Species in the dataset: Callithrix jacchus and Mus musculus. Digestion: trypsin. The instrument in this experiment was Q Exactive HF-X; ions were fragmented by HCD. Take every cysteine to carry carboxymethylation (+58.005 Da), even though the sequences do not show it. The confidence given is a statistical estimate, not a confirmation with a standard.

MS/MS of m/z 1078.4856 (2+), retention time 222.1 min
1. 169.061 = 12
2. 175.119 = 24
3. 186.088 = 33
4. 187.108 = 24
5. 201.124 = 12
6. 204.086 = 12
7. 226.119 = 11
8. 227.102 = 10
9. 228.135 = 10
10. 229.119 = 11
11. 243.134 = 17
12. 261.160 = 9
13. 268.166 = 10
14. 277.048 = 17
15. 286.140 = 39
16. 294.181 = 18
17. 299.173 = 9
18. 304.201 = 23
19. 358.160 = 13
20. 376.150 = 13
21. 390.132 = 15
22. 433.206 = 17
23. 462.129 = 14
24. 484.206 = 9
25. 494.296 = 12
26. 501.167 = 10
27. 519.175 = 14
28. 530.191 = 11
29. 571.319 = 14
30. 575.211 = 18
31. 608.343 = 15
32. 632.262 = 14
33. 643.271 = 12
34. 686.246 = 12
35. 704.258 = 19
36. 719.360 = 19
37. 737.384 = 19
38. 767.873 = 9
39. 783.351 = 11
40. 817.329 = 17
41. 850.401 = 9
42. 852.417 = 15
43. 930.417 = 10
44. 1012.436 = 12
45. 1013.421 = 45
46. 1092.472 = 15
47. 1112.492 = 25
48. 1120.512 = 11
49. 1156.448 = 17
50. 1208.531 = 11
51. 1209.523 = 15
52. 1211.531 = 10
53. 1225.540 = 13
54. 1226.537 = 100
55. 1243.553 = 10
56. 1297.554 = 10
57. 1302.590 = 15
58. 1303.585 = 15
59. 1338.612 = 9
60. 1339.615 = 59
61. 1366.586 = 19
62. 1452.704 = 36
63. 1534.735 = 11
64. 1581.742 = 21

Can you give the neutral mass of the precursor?
2154.957 Da, which is the difference m/z − 1.00728 multiplied by 2.

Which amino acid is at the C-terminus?
That is lysine (K).

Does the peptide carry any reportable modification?
Yes, record deamidation on N12.

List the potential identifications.
GQCDLELINVCN(deam)ENSLFK
Estimated probability: 99%

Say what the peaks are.
y10 (1226.537) | y11 (1339.615) | y8 (1013.421) | y12 (1452.704) | b2 (186.088) | y9 (1112.492) | y13 (1581.742) | y6-H2O (719.360) | y6 (737.384) | b6 (704.258) | y2 (294.181) | b5 (575.211) | LE internal (243.134) | CD internal (277.048) | b7 (817.329) | y7 (852.417) | y5 (608.343) | CDL internal (390.132) | y10-NH3 (1209.523) | b4 (462.129) | CDLE internal (519.175) | DLE internal (358.160) | SL internal (201.124) | b6-H2O (686.246) | b2-NH3 (169.061) | y4 (494.296) | DL internal (229.119) | y10-H2O (1208.531) | b8 (930.417) | IN internal (228.135) | LF internal (261.160)

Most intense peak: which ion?
The peak at m/z 1226.537 is y10: the last 10 residues (NVCNENSLFK), charge 1+.

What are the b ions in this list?
b2, b4, b5, b6, b7 and b8.

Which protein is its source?
Clathrin heavy chain 1 (Cltc, Q68FD5, Mus musculus), residues 924 to 941 (not unique: other genes encoding it, 2).